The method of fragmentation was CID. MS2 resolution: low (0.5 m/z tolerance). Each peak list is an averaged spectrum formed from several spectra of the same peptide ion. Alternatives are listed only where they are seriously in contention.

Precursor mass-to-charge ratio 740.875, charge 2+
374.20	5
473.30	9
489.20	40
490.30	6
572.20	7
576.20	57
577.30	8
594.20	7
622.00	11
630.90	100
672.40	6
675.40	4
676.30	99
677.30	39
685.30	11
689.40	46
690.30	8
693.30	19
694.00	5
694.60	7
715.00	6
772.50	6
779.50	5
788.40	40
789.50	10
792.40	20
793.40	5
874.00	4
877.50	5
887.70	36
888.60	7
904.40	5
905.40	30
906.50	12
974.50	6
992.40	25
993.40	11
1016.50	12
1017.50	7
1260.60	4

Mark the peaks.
{"489.20": "y4+", "576.20": "y5+ +S", "689.40": "y6+ +L", "788.40": "y7+ +V", "887.70": "y8+ +V", "1016.50": "y9+ +E", "1260.60": "y11+ +PF", "630.90": "y11++", "594.20": "b5+", "693.30": "b6+ +V", "792.40": "b7+ +V", "905.40": "b8+ +L", "992.40": "b9+ +S", "672.40": "y6-NH3+", "622.00": "y11-H2O++", "675.40": "b6-H2O+", "974.50": "b9-H2O+", "877.50": "a8+", "490.30": "y4+ 13C", "577.30": "y5+ 13C", "690.30": "y6+ 13C", "789.50": "y7+ 13C", "793.40": "b7+ 13C", "888.60": "y8+ 13C", "906.50": "b8+ 13C", "993.40": "b9+ 13C", "1017.50": "y9+ 13C"}

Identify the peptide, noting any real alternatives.
GYPFEVVLSGQER [99%]